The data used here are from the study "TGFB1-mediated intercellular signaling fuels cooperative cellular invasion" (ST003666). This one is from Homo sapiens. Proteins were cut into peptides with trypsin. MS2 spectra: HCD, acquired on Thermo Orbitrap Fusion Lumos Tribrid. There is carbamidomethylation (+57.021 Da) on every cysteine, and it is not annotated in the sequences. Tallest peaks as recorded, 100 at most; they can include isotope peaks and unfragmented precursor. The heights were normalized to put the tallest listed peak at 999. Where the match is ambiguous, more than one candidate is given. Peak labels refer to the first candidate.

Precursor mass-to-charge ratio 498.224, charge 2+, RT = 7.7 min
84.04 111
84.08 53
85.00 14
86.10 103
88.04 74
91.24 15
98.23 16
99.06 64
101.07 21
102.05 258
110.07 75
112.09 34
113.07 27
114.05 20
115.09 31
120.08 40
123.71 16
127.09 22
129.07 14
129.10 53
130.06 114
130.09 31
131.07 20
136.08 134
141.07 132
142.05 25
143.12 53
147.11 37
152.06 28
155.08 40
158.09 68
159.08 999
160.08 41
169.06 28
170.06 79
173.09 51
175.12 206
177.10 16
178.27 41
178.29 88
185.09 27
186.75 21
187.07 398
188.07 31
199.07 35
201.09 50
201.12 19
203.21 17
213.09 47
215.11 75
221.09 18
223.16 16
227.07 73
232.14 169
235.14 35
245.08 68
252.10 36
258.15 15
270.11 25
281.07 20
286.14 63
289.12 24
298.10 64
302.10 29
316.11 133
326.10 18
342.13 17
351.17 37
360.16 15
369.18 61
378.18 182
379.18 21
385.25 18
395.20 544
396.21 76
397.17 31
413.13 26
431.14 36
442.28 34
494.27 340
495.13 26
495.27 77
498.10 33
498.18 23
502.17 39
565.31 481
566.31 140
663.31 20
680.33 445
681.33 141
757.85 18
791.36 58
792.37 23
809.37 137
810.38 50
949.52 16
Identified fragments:
| m/z | ion |
|---|---|
| 175.12 | y1 +R |
| 232.14 | y2 +G |
| 395.20 | y3 +Y |
| 494.27 | y4 +V |
| 565.31 | y5 +A |
| 680.33 | y6 +D |
| 809.37 | y7 +E |
| 187.07 | b2 +DA |
| 316.11 | b3 +E |
| 431.14 | b4 +D |
| 502.17 | b5 +A |
| 158.09 | y1-NH3 |
| 215.11 | y2-NH3 |
| 378.18 | y3-NH3 |
| 663.31 | y6-NH3 |
| 791.36 | y7-H2O |
| 169.06 | b2-H2O |
| 298.10 | b3-H2O |
| 413.13 | b4-H2O |
| 88.04 | a1 |
| 159.08 | a2 |
| 173.09 | AE-CO internal |
| 201.09 | AE internal |
| 221.09 | YG internal |
| 227.07 | ED-H2O internal |
| 245.08 | ED internal |
| 286.14 | DAV internal |
| 84.04 | imm(E-H2O) |
| 102.05 | imm(E) |
| 112.09 | imm(R-NH3) |
| 136.08 | imm(Y) |
| 160.08 | a2 isotope |
| 188.07 | b2 isotope |
| 379.18 | y3-NH3 isotope |
| 396.21 | y3 isotope |
| 495.27 | y4 isotope |
| 566.31 | y5 isotope |
| 681.33 | y6 isotope |
| 792.37 | y7-H2O isotope |
| 810.38 | y7 isotope |
Ranking:
#1 DAEDAVYGR | confident, 99%
Modified residues: none; Elemental formula: C41H62N12O17; Matched intensity: 75%; Backbone bonds with an ion: 7 of 8; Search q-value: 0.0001; From protein: Serine/arginine-rich splicing factor 1 (SRSF1, Q07955); Observed mass: 994.433 Da; Residues the ladder does not order: D1-A2